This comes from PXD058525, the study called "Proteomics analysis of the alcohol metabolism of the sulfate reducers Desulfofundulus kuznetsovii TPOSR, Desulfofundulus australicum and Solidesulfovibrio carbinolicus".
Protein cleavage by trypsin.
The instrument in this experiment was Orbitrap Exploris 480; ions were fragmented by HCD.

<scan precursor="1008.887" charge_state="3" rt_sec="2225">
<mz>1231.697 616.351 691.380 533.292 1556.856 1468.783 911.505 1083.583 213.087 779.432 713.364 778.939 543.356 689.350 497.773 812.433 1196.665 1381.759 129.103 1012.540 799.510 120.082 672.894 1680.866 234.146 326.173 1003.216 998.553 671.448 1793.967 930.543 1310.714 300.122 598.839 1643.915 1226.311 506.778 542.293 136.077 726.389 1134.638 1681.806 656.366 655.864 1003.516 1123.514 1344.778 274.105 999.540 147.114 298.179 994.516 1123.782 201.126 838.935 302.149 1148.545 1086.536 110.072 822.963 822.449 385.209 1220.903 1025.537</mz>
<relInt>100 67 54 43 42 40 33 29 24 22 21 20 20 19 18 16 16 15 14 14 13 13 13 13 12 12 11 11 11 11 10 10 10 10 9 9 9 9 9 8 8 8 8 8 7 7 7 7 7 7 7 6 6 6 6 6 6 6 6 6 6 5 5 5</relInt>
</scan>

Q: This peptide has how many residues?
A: 30 residues in total.

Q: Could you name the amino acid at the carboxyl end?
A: Residue: lysine (K).

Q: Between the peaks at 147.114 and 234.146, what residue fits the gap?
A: Spacing 87.032 -> serine (S), residue mass 87.032.

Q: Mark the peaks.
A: 120.082 = immonium F | 129.103 = y_1-H2O | 147.114 = y_1 | 201.126 = int VT | 213.087 = int PD | 234.146 = y_2 | 300.122 = int SPD | 302.149 = int PGF | 326.173 = int PDI | 385.209 = int GIDV | 497.773 = b_10-H2O²⁺ | 506.778 = b_10²⁺ | 533.292 = b_11-H2O²⁺ | 542.293 = b_11²⁺ | 543.356 = y_5 | 598.839 = b_12²⁺ | 616.351 = y_12²⁺ | 655.864 = b_13²⁺ | 656.366 = b_13²⁺ iso1 | 671.448 = y_6 | 672.894 = y_13²⁺ | 691.380 = b_14²⁺ | 713.364 = b_7 | 726.389 = b_15-NH3²⁺ | 778.939 = y_15²⁺ | 799.510 = y_8 | 812.433 = b_8 | 822.449 = y_16²⁺ | 911.505 = b_9 | 930.543 = y_9 | 998.553 = y_20-NH3²⁺ | 1003.216 = parent-NH3³⁺ | 1012.540 = b_10 | 1083.583 = b_11 | 1134.638 = y_11 | 1196.665 = b_12 | 1231.697 = y_12 | 1310.714 = b_13 | 1344.778 = y_13 | 1381.759 = b_14 | 1468.783 = b_15 | 1556.856 = y_15 | 1643.915 = y_16 | 1680.866 = b_17 | 1793.967 = b_18

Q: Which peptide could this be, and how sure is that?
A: AREAGIDVVTALNASPDIPGFMGAKPIVSK
Probability: 0.99
Alternatives: none in contention

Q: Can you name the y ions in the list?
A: y1, y2, y5, y6, y8, y9, y11, y12, y13, y15 and y16.

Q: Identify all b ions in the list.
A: b7, b8, b9, b10, b11, b12, b13, b14, b15, b17 and b18.